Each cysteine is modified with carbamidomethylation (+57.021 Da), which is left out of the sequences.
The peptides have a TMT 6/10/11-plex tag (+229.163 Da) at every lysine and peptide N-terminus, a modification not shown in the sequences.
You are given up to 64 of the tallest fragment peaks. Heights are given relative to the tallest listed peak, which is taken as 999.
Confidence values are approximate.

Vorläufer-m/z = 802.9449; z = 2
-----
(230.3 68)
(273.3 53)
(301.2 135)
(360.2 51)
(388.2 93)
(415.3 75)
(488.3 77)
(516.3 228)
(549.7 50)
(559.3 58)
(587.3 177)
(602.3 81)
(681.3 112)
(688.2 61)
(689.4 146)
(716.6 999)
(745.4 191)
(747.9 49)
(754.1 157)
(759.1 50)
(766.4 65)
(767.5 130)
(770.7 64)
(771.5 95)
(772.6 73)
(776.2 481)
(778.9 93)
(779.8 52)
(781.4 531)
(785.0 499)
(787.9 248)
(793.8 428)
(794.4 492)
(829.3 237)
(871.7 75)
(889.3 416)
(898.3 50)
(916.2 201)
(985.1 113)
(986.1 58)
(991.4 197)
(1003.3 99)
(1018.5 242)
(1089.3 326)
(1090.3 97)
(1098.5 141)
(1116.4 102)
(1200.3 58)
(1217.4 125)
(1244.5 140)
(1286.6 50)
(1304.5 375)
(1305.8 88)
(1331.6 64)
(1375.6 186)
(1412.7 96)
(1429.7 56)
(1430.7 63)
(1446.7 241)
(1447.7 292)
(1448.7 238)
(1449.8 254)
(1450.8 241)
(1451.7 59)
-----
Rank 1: ASQAEISSLQSVR
Estimated confidence: almost certain
Theoretical neutral mass: 1603.8732 Da
Error: +1.3 ppm
Share of listed intensity explained: 44%
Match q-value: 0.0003
Protein: Golgin subfamily A member 3 (GOLGA3, Q08378)
Protein's organism: Homo sapiens
Order not shown by the fragments: none
Assignments: 273.3 [a1+]; 301.2 [b1+]; 360.2 [a2+]; 388.2 [b2+]; 488.3 [a3+]; 516.3 [b3+]; 559.3 [a4+]; 587.3 [b4+]; 602.3 [y5+]; 688.2 [a5+]; 689.4 [y6+]; 776.2 [y7+]; 793.8 [p-H2O++]; 829.3 [b6+]; 889.3 [y8+]; 898.3 [b7-H2O+]; 916.2 [b7+]; 1003.3 [b8+]; 1018.5 [y9+]; 1089.3 [y10+]; 1090.3 [y10+ iso1]; 1098.5 [b9-H2O+]; 1116.4 [b9+]; 1217.4 [y11+]; 1244.5 [b10+]; 1286.6 [y12-H2O+]; 1304.5 [y12+]; 1331.6 [b11+]; 1412.7 [b12-H2O+]; 1430.7 [b12+]

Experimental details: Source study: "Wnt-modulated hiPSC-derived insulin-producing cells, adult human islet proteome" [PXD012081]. Sample source (organism): Homo sapiens. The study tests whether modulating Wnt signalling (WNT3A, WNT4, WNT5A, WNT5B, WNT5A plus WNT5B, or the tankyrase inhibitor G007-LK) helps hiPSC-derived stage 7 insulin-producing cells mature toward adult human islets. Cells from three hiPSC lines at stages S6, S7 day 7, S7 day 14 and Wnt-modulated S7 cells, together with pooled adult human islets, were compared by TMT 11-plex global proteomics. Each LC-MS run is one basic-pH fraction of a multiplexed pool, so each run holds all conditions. The sample: run type: fraction series; material: hiPSC-derived pancreatic endocrine cells and adult pancreatic islets (mixed in TMT pool); extract: basic pH reversed-phase peptide fraction. Proteolysis was carried out with trypsin. The mass spectrometer used was Orbitrap Fusion, with CID as the fragmentation method. The fragment scans are low resolution (about ±0.5 m/z).